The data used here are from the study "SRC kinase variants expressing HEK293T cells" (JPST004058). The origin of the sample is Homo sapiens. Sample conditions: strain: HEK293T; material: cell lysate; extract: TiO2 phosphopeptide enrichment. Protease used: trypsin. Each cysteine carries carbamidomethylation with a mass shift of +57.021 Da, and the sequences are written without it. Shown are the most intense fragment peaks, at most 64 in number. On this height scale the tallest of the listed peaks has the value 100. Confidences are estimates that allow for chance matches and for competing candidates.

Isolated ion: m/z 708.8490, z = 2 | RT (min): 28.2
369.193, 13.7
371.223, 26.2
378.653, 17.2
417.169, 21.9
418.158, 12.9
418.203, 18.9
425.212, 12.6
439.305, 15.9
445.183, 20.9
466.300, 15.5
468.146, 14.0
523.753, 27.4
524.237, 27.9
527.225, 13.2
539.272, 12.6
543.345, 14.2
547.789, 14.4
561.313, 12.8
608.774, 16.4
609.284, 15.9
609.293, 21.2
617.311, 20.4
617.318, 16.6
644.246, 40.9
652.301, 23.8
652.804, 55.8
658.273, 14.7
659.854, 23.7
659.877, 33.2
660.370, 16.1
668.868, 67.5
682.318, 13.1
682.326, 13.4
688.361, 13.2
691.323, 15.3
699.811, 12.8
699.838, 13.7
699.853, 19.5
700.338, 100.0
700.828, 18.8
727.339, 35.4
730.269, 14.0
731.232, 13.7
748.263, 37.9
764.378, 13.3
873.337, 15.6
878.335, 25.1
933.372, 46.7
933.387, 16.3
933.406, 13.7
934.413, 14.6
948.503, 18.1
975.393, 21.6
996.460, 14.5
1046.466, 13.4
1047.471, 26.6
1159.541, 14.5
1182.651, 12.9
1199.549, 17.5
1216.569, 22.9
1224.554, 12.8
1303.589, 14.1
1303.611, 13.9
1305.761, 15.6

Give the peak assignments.
* 933.372 = y7
* 1046.466 = y8
* 1159.541 = y9
* 1216.569 = y10
* 608.774 = y10++
* 1303.589 = y11
* 652.301 = y11++
* 371.223 = b4
* 727.339 = b6
* 1199.549 = y10-NH3
* 466.300 = b5-H2O
* 1224.554 = b10-H2O
* 659.854 = parent-H3PO4++
* 699.838 = parent-H2O++
* 700.338 = parent-NH3++
* 527.225 = int. GLIY(+79.97)

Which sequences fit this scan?
ISGLIY(+79.97)EETRGV
Reliability: strong, 90%

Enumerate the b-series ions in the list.
b4 and b6.

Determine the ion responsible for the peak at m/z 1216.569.
m/z 1216.569 is labelled y10, which refers to the last 10 residues (GLIYEETRGV), charge 1+.

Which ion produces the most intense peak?
For m/z 700.338, the assignment is parent-NH3++: the whole peptide after loss of ammonia.

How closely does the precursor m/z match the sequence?
With a calculated m/z of 708.8422, the error comes to +9.7 ppm.